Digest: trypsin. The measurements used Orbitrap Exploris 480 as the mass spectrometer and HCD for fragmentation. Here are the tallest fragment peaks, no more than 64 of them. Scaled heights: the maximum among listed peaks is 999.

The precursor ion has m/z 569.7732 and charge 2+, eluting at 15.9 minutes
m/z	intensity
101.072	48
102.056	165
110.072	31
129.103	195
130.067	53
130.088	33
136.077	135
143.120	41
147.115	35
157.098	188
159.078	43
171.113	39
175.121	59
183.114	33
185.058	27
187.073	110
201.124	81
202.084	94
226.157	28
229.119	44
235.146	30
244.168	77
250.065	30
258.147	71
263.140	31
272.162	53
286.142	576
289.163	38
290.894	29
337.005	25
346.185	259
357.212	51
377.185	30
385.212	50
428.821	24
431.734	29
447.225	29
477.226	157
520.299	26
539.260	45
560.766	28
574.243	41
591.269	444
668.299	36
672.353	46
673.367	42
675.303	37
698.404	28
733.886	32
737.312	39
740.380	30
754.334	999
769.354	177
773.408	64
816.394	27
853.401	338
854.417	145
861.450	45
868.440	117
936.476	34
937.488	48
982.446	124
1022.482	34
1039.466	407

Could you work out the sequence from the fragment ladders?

The precursor ion at m/z 569.7732 carries charge 2+, so its neutral mass is 1137.532 Da.

Here is the y series, read from the C-terminus and starting from water plus a proton (19.018):
y1 175.121: +156.103 = R
y? 289.163: +114.042 = a mass that would fit N, or G + G
y? 346.185: +57.022 = G
y? 477.226: +131.041 = M
y? 591.269: +114.043 = N
y? 754.334: +163.065 = Y
y? 853.401: +99.067 = V
y? 982.446: +129.045 = E
y? 1039.466: +57.020 = G
MH+ minus the last y ion: 99.07 = V

The b series goes from the N-terminus, and its starting value is a proton (1.007):
b? 157.098: +156.091 = maybe R, or G + V; order not shown
b? 286.142: +129.044 = E
b? 385.212: +99.070 = V

Together the steps give VGEVYNMG[114.042 Da]R, with each open stretch written as its mass.

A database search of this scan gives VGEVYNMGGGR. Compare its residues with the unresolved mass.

114.042 = GG (calculated 114.043)
Total: 1137.524 Da calculated, 1137.532 Da from the precursor.

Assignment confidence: 0.99
Marked peaks:
  102.056 immonium E
  129.103 a2
  136.077 immonium Y
  157.098 b2
  175.121 y1
  187.073 int GE
  201.124 int EV-CO
  229.119 int EV
  235.146 int VY-CO
  258.147 a3
  263.140 int VY
  286.142 b3
  289.163 y3
  346.185 y4
  357.212 a4
  377.185 int VYN
  385.212 b4
  477.226 y5
  560.766 p-H2O²⁺
  574.243 y6-NH3
  591.269 y6
  737.312 y7-NH3
  754.334 y7
  853.401 y8
  982.446 y9
  1039.466 y10
Another precursor seems to contribute: SALVTEYGSGR/2 at m/z 570.30, with b2 159.078, b3 272.162, y5 539.260, y6 668.299, y7 769.354